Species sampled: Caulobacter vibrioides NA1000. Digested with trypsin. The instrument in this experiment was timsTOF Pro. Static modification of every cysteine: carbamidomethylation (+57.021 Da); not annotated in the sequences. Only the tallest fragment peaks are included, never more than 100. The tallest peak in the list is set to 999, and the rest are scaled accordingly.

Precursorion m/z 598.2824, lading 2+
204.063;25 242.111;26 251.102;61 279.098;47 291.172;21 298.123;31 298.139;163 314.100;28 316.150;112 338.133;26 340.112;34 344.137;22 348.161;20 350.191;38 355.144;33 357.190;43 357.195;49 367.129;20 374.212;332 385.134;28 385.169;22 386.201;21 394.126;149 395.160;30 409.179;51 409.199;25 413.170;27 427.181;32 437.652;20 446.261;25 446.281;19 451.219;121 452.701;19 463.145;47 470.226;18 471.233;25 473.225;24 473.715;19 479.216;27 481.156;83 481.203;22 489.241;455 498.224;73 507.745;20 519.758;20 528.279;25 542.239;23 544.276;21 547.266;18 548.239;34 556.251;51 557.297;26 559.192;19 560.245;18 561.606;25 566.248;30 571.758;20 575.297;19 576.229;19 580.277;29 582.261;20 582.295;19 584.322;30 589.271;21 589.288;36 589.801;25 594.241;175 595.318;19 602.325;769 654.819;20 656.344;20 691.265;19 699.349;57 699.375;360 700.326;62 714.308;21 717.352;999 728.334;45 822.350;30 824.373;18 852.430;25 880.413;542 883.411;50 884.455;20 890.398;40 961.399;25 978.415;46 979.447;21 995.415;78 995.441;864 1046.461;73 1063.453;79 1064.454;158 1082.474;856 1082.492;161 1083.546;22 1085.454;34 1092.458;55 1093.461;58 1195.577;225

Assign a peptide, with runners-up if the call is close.
LSDYDLDQAR
Match confidence: near certain

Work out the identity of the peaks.
y(6)+ 717.352 | y(8)+ 995.441 | y(9)+ 1082.474 | y(5)+ 602.325 | y(7)+ 880.413 | y(4)+ 489.241 | y(3)+ 374.212 | b(5)+ 594.241 | b(3)-H2O+ 298.139 | y(9)-H2O+ 1064.454 | DYD internal 394.126 | a(4)+ 451.219 | b(3)+ 316.150 | SDYD internal 481.156 | y(8)++ 498.224 | y(6)-NH3+ 700.326 | DY-CO internal 251.102 | DY internal 279.098 | y(8)-NH3+ 978.415 | y(3)-NH3+ 357.190 | b(7)+ 822.350 | a(5)+ 566.248 | b(4)+ 479.216 | y(4)-H2O+ 471.233 | b(5)-H2O+ 576.229

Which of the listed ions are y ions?
y3, y4, y5, y6, y7, y8 and y9.

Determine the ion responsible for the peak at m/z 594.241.
m/z 594.241 is labelled b(5)+, which refers to the first 5 residues (LSDYD), charge 1+.